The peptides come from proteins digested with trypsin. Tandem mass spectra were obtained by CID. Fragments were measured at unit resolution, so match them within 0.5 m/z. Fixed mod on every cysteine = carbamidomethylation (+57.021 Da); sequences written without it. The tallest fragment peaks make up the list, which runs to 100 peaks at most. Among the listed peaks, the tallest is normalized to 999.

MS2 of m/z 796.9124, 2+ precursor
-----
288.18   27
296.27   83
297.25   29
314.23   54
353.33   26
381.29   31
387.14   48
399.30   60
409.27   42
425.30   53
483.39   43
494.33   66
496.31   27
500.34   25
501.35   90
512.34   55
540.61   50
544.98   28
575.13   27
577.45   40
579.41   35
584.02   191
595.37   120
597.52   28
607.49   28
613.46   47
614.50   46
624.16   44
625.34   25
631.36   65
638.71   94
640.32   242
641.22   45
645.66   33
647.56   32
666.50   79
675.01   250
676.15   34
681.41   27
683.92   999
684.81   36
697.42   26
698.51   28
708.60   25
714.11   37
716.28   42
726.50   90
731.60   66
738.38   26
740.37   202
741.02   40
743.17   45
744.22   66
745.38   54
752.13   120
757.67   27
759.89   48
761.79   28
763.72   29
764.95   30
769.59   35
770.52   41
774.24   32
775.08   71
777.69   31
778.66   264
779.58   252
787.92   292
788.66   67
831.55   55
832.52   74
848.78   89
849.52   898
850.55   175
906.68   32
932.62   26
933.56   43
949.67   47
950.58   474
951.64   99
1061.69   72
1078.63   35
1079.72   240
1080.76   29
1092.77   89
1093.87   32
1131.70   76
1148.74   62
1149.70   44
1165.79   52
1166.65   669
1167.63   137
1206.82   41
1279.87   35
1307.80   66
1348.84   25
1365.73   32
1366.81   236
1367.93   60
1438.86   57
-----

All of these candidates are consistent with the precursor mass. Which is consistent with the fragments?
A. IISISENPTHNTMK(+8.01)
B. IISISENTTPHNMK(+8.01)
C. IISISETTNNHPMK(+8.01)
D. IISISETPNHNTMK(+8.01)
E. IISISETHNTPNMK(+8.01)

D, peptide IISISETPNHNTMK(+8.01). Matching b and y ions: 19 for A, 15 for B, 16 for C, 22 for D and 17 for E.

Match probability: 99%
Assigned peaks:
296.27 b3-H2O
314.23 b3
483.39 y4-H2O
501.35 y4
584.02 y10^2
638.71 y5
640.32 y11^2
675.01 y12-H2O^2
683.92 y12^2
726.50 b7-H2O
740.37 y13^2
787.92 parent-H2O^2
831.55 y7-H2O
832.52 y7-NH3
849.52 y7
850.55 y7 iso1
932.62 y8-H2O
933.56 y8-NH3
950.58 y8
951.64 y8 iso1
1061.69 y9-H2O
1079.72 y9
1080.76 y9 iso1
1092.77 b10
1093.87 b10 iso1
1166.65 y10
1167.63 y10 iso1
1206.82 b11
1307.80 b12
1348.84 y12-H2O
1366.81 y12
1367.93 y12 iso1
1438.86 b13